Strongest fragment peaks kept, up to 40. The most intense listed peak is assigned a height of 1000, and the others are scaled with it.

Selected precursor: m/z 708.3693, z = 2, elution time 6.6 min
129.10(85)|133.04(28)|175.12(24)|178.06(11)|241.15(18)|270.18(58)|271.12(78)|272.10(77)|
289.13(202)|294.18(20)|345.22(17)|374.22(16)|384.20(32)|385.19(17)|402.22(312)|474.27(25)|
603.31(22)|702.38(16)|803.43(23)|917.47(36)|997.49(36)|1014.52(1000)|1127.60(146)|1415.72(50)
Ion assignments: y1 175.12, y3 345.22, y4 474.27, y5 603.31, y6 702.38, y7 803.43, y8 917.47, y9 1014.52, y10 1127.60, b2 289.13, b3 402.22, y9-NH3 997.49, b2-H2O 271.12, b2-NH3 272.10, b3-H2O 384.20, b3-NH3 385.19, a1 133.04, a3 374.22, precursor 1415.72
Possible identities:
- C(+57.02)KIPNTVEEAVR 99%
Calculated mass: 1414.7238 Da | Bond coverage: 9 of 11 | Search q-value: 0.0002 | Order taken from the database: C1-K2, A10-V11

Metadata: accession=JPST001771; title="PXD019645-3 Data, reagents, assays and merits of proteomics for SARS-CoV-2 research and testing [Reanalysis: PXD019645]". Experimental condition: material: cells. The proteins had been digested by trypsin. Note that the instrument was Orbitrap Fusion Lumos.